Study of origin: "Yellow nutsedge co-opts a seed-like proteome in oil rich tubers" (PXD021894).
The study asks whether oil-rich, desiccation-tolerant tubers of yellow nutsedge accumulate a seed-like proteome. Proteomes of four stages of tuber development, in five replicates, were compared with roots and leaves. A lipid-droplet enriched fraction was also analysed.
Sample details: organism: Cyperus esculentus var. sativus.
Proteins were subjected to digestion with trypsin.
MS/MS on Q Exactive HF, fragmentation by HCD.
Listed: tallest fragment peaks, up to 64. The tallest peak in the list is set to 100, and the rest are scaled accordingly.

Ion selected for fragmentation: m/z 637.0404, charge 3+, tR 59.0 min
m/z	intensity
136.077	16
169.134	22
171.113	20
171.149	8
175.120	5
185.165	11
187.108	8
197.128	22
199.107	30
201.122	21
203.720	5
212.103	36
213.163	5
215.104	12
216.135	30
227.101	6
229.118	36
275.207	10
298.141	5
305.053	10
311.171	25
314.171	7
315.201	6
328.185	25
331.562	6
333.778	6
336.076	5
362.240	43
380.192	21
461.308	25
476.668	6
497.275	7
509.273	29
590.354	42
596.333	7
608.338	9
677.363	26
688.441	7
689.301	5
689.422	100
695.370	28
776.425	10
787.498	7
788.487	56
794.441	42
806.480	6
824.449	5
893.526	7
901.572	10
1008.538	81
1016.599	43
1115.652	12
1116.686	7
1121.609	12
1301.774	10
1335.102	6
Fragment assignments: {"275.207": "y2", "362.240": "y3", "461.308": "y4", "590.354": "y5", "689.422": "y6", "788.487": "y7", "901.572": "y8", "1016.599": "y9", "1115.652": "y10", "1301.774": "y12", "806.480": "y15^2", "197.128": "b2", "509.273": "b5", "608.338": "b6", "695.370": "b7", "794.441": "b8", "1008.538": "b10", "1121.609": "b11", "677.363": "b7-H2O", "776.425": "b8-H2O", "169.134": "a2", "171.113": "int PT-CO", "187.108": "int VS", "199.107": "int PT", "201.122": "int DL-CO", "212.103": "int PN", "215.104": "int VD", "216.135": "int SK", "229.118": "int DL", "311.171": "int PNV", "314.171": "int VVD", "315.201": "int VSK", "328.185": "int VDL", "497.275": "int PNVSV"}
Candidates, best first:
- VPTPNVSVVDLVVQ[Deamidated]VSKK 95%
Calculated monoisotopic mass: 1908.0932 Da | Precursor mass error: +3.2 ppm | Cleavages seen: 14 of 17 | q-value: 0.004 | Precursor neutral mass: 1908.099 Da | Order not shown by the fragments: V1-P2, P4-N5